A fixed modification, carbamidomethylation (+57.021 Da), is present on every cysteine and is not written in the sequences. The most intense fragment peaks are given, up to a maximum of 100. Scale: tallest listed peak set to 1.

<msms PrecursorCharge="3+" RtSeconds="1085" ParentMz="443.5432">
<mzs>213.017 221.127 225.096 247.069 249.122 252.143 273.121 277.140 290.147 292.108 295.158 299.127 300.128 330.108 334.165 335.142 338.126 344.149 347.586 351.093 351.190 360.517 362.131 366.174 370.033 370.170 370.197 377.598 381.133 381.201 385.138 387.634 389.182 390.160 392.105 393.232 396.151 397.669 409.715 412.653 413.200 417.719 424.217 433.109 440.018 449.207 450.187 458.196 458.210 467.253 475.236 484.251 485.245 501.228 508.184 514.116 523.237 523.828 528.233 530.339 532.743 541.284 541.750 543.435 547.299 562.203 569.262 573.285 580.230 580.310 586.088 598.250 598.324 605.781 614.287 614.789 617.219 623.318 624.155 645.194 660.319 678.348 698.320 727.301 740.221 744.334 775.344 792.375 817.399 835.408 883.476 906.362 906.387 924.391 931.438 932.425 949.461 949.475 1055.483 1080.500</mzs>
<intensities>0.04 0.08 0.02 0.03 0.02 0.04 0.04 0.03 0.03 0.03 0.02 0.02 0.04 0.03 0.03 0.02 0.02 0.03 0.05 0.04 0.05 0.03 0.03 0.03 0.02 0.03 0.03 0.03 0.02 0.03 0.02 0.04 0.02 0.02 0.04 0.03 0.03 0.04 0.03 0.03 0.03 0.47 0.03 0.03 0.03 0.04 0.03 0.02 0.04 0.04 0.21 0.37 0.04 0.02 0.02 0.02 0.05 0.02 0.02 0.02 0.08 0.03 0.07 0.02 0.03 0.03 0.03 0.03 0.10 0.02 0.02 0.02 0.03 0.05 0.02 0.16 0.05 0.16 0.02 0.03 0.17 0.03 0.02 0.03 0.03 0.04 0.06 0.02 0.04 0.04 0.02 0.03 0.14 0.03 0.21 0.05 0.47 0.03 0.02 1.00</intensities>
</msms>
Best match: TFMDGHRPPDR (firm, 99%)
Modified residues: none
Theoretical neutral mass: 1327.6092 Da
Explained intensity: 52%
Backbone bonds with an ion: 6 of 10
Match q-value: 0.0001
Source protein: Gluconate 2-dehydrogenase/glyoxylate reductase/hydroxypyruvate reductase (CCNA_03838, A0A0H3CE75)
Residues: 312-322
Taxon: Caulobacter vibrioides
Stretches of unproven order: G5-R7, D10-R11
Assignments: y2 at 290.147; y4 at 484.251; y7++ at 417.719; y8 at 949.461; y8++ at 475.236; y9 at 1080.500; y10++ at 614.287; b2 at 249.122; y2-NH3 at 273.121; y3-NH3 at 370.170; y5-NH3 at 623.318; y7-NH3 at 817.399; y8-H2O at 931.438; y8-NH3 at 932.425; y10-NH3++ at 605.781; a2 at 221.127; int(GHR) at 351.190

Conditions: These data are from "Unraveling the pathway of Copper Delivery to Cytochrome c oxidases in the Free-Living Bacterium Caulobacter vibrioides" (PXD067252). Species: Caulobacter vibrioides NA1000. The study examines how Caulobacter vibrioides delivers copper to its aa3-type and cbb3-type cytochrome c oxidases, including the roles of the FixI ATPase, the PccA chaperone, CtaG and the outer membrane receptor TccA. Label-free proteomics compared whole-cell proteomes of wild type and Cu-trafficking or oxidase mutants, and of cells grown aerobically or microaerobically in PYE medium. Protease for the digest: trypsin. Mass spectrometer: timsTOF Pro.